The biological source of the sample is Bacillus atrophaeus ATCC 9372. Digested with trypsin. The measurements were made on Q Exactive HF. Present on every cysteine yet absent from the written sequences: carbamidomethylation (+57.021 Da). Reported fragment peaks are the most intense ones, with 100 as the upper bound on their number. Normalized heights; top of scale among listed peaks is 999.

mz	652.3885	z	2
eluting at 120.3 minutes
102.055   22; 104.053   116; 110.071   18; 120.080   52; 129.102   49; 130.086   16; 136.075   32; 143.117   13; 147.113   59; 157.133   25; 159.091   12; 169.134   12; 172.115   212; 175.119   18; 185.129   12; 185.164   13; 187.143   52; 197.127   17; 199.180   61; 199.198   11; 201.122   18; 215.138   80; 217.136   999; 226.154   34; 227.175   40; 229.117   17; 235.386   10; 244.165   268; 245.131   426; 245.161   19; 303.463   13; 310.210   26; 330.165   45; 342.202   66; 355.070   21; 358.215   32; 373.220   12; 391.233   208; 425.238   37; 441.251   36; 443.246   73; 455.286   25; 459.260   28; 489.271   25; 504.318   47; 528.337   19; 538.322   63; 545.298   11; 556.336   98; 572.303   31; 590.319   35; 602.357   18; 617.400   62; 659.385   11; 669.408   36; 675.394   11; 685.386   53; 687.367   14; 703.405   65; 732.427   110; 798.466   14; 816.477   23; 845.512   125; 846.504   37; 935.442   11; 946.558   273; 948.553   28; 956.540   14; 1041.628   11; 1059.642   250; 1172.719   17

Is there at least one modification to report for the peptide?
None to report.

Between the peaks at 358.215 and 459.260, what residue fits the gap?
Measured gap 101.045 versus residue mass 101.048: a match to threonine (T).

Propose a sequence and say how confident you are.
MIITLDLLFPK
Conf.: almost certain, 99%

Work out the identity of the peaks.
imm M 104.053 | imm F 120.080 | y1-H2O 129.102 | y1-NH3 130.086 | y1 147.113 | IT-CO internal 187.143 | IT-H2O internal 197.127 | II-CO internal 199.180 | LD-CO internal 201.122 | IT internal 215.138 | a2 217.136 | y2-H2O 226.154 | II internal 227.175 | LD internal 229.117 | y2 244.165 | b2 245.131 | TLD internal 330.165 | LDL internal 342.202 | b3 358.215 | y3-H2O 373.220 | y3 391.233 | b4-H2O 441.251 | ITLD internal 443.246 | LDLL internal 455.286 | b4 459.260 | DLLF internal 489.271 | y4 504.318 | y5 617.400 | b6 687.367 | y6 732.427 | y7 845.512 | y8 946.558 | y9-H2O 1041.628 | y9 1059.642 | y10 1172.719

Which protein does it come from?
Long-chain-fatty-acid--CoA ligase (BATR1942_12040, A0ABM5M014), residues 124 to 134.

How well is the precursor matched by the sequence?
The error is +0.2 ppm, given a calculated m/z of 652.3883.

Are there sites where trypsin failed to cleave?
It has none.

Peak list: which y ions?
y1, y2, y3, y4, y5, y6, y7, y8, y9 and y10.